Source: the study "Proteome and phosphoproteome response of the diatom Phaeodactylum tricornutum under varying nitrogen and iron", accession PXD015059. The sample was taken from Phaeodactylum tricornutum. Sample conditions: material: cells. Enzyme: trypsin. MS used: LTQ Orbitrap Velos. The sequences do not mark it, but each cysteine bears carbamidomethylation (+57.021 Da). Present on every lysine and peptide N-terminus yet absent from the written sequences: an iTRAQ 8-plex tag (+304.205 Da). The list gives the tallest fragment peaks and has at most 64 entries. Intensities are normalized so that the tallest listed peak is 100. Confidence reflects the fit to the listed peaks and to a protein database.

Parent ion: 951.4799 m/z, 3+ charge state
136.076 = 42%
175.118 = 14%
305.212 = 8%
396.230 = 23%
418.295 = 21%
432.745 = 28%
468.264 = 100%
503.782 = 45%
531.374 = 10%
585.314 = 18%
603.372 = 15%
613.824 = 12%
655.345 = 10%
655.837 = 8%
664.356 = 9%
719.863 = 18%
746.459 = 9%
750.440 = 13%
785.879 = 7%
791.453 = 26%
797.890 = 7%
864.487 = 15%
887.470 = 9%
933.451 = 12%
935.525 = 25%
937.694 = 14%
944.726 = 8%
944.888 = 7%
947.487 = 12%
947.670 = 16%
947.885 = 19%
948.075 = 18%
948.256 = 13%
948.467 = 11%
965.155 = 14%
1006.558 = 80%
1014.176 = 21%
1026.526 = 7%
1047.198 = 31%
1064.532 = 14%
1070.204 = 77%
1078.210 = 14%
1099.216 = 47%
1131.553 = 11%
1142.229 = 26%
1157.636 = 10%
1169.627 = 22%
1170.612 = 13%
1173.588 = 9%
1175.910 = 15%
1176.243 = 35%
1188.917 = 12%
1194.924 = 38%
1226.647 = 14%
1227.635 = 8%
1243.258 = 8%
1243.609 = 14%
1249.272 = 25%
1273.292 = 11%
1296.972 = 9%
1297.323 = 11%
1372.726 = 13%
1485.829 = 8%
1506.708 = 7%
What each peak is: 136.08 (Y immonium), 305.21 (tag ion), 418.30 (b1), 603.37 (b3), 750.44 (b4), 864.49 (b5), 935.53 (b6), 1006.56 (b7), 1169.63 (b8), 1226.65 (b9)
Sequence: INAFNAAYGTESCVMSFIVNRPS (strong)
Modified residues: only the fixed ones | Molecular formula: C118[13C]7H194N33[15N]O38S2 | Mass error: +8.4 ppm | Share of listed intensity explained: 21% | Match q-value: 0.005 | Peptide ends: one end was not made by the enzyme